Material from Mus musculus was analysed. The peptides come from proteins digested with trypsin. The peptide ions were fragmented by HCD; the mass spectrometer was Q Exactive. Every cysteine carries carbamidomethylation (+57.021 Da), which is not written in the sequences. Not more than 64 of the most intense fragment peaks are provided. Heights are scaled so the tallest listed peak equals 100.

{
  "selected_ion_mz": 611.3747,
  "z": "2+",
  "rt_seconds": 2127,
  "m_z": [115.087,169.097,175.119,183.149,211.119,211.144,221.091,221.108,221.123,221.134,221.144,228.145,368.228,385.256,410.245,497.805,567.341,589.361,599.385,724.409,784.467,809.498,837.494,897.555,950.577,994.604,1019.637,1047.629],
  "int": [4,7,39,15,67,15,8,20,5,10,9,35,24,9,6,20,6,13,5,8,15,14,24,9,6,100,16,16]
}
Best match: ARPLGQTLPLR [0.99]
Molecular formula: C54H96N18O14
Calculated mass: 1220.7353 Da
Error: -0.4 ppm
Matched intensity: 85%
Backbone bonds with an ion: 7 of 10
Taxon: Mus musculus
Order not shown by the fragments: A1-R2, G5-Q6, P9-L10
Identified fragments: 994.604 is y(9) | 211.119 is b(2)-NH3 | 175.119 is y(1) | 228.145 is b(2) | 837.494 is b(8) | 368.228 is y(3)-NH3 | 497.805 is y(9)²⁺ | 1019.637 is a(10) | 1047.629 is b(10) | 784.467 is y(7) | 211.144 is internal PL | 183.149 is internal PL-CO | 809.498 is a(8) | 385.256 is y(3) | 897.555 is y(8) | 724.409 is b(7) | 567.341 is y(10)-NH3²⁺ | 410.245 is b(8)-H2O²⁺ | 599.385 is y(5)